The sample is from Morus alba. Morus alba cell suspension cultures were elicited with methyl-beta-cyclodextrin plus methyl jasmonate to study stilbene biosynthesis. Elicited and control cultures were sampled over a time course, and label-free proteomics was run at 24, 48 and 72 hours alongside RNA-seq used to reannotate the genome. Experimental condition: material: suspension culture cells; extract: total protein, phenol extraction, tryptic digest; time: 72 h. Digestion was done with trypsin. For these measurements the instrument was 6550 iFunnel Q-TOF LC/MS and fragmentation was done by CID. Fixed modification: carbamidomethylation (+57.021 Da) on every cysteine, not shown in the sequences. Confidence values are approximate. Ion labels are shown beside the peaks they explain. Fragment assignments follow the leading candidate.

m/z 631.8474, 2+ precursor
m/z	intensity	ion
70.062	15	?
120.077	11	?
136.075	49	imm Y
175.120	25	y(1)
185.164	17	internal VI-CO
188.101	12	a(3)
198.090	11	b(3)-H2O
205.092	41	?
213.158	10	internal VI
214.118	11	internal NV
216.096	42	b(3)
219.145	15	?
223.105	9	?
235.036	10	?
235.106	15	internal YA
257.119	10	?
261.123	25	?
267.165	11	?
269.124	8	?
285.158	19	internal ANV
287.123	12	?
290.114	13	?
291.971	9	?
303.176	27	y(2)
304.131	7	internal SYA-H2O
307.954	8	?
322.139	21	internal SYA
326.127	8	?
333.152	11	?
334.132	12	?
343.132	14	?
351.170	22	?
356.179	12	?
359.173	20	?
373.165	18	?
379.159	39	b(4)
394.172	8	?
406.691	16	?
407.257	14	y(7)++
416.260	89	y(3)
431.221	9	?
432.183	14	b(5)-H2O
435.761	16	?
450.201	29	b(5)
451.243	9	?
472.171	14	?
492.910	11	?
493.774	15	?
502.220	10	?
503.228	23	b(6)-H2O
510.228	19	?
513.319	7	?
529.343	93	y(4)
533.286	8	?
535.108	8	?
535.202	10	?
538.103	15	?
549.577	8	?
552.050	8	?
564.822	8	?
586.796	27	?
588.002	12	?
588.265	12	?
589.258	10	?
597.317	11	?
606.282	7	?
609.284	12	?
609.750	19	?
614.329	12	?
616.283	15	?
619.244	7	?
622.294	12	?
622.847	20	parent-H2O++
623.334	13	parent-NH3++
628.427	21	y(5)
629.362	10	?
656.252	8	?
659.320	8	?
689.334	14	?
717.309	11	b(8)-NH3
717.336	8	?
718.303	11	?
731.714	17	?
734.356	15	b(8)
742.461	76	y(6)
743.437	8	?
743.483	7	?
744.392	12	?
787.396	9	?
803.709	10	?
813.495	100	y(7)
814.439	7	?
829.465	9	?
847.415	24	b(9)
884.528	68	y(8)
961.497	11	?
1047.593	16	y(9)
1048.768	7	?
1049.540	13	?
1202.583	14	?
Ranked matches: {"AGSYAANVIIQR": "near certain"}
Modifications: none
Elemental formula: C55H91N17O17
Explained intensity: 52%
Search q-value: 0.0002
Precursor neutral mass: 1261.680 Da
Order not shown by the fragments: A1-S3